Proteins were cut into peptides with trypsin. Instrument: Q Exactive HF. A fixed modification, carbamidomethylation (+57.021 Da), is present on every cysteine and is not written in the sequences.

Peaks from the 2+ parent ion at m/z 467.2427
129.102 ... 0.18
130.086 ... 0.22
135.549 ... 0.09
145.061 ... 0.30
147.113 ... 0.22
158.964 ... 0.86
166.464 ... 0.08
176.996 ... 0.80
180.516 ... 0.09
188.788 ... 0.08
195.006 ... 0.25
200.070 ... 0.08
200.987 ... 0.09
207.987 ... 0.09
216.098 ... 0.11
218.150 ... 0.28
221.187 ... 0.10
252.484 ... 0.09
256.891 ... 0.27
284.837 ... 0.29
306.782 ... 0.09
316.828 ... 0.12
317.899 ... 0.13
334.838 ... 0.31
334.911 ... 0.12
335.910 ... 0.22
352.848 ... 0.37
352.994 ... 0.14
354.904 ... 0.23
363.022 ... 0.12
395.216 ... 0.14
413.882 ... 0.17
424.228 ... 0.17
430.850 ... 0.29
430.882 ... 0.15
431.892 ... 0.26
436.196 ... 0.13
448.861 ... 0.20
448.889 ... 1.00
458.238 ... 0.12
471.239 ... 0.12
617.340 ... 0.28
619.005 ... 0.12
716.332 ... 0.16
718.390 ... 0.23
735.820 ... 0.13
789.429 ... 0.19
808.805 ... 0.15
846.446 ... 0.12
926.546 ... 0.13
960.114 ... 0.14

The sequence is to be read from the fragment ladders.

The precursor's neutral mass is 932.471 Da, given m/z 467.2427 and charge 2+.

From a start of water plus a proton (19.018), the y ions read from the C-terminal end:
y1 147.113: +128.095 = K
y2 218.150: +71.037 = A
y ion 617.340: +399.190 = an unresolved gap
y ion 718.390: +101.050 = T
y ion 789.429: +71.039 = A
y ion 846.446: +57.017 = G
End of the y ladder to MH+: 87.03 = S

The b-ion series, read from the N-terminus, with a start of 1.007 (one proton):
b2 145.061: +144.054 = a gap that may be G + S (this step gives no order)
b3 216.098: +71.037 = A
b ion 716.332: +500.234 = an unresolved gap
MH+ minus water minus the last b ion: 199.14 = a gap that may be A + K (this step gives no order)

Putting the steps together: SGAT<gap 399.190>AK. This is not a full sequence.

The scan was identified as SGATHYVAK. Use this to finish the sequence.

399.190 = HYV (calculated 399.191)
Total: 932.472 Da calculated, 932.471 Da from the precursor.

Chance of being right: 0.99
Assignments: 129.102 is y1-H2O+; 130.086 is y1-NH3+; 145.061 is b2+; 147.113 is y1+; 216.098 is b3+; 218.150 is y2+; 395.216 is y7++; 436.196 is b5-H2O+; 458.238 is p-H2O++; 617.340 is y5+; 716.332 is b7+; 718.390 is y6+; 789.429 is y7+; 846.446 is y8+